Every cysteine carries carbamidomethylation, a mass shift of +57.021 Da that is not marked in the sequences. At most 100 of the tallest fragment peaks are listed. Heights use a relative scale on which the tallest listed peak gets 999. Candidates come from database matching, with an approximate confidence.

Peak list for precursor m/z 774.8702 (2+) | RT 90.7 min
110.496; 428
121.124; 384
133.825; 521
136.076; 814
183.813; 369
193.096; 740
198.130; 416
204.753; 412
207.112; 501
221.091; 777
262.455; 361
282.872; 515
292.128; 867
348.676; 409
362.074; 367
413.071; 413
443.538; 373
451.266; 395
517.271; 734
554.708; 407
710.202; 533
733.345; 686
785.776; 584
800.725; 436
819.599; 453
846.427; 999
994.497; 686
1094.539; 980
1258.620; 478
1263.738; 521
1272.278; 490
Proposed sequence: GYAYTFITDDQVR - almost certain, 99%
Modified residues: none
Molecular formula: C70H101N17O23
Theoretical neutral mass: 1547.7256 Da
Intensity explained: 39%
Bonds covered: 6 of 12
Observed mass: 1547.726 Da
Order taken from the database: G1-Y2, T5-F6, T8-D9, D10-R13
Assignments: 136.076 = imm. Y; 193.096 = a2; 221.091 = b2; 292.128 = b3; 517.271 = y4; 733.345 = y6; 846.427 = y7; 1094.539 = y9

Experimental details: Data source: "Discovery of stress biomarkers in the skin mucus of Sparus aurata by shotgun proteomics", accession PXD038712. In terms of species, the sample is from Sparus aurata. The sample: material: skin mucus; treatment: hypoxia. Proteolytic enzyme: trypsin. Spectra from Q Exactive.